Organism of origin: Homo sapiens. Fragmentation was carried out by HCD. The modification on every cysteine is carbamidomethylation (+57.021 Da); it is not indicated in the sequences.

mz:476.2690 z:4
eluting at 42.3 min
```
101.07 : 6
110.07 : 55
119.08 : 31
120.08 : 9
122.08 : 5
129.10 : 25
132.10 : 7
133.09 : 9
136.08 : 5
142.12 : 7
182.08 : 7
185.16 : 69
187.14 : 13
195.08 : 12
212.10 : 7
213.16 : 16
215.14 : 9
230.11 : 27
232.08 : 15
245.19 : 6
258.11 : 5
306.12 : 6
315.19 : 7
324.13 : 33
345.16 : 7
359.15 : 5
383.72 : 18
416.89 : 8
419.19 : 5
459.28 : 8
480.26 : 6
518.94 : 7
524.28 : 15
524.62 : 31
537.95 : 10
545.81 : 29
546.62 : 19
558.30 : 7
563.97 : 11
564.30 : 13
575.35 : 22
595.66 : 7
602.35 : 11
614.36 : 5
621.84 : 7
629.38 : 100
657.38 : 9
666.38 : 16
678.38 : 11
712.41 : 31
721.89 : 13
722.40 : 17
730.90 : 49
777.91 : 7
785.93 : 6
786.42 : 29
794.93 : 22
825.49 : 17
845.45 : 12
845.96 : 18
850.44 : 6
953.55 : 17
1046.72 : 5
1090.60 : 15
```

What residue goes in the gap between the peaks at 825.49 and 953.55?
The peaks are 128.06 apart, matching glutamine (Q) with residue mass 128.06.

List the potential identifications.
1. VLTQEQLHQLHSRLIS | confident, 99%

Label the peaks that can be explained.
- a2, 185.16
- imm(H), 110.07
- y12^2+, 730.90
- y6, 712.41
- y9^2+, 545.81
- y13-17^2+, 786.42
- int(TQ), 230.11
- y13^2+, 794.93
- y5, 575.35
- y14^2+ isotope, 845.96
- y8, 953.55
- y12-17^2+, 722.40
- y7, 825.49
- b2, 213.16
- y11^2+, 666.38
- y9, 1090.60
- b13^3+, 524.28
- int(LT-28), 187.14
- y14^3+ isotope, 564.30
- y12-18^2+, 721.89
- y14^2+, 845.45
- y14^3+, 563.97
- y10^2+, 602.35
- int(LT), 215.14
- y11-18^2+, 657.38
- int(TQ-18), 212.10
- b13^2+, 785.93
- imm(Q), 101.07
- int(QE), 258.11
- int(TQE), 359.15

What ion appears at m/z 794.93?
At m/z 794.93: y13^2+, corresponding to the last 13 residues (QEQLHQLHSRLIS), charge 2+.

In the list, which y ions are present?
y5, y6, y7, y8, y9, y10, y11, y12, y13 and y14.

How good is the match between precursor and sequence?
Theory gives m/z 476.2693; the error is then -0.7 ppm.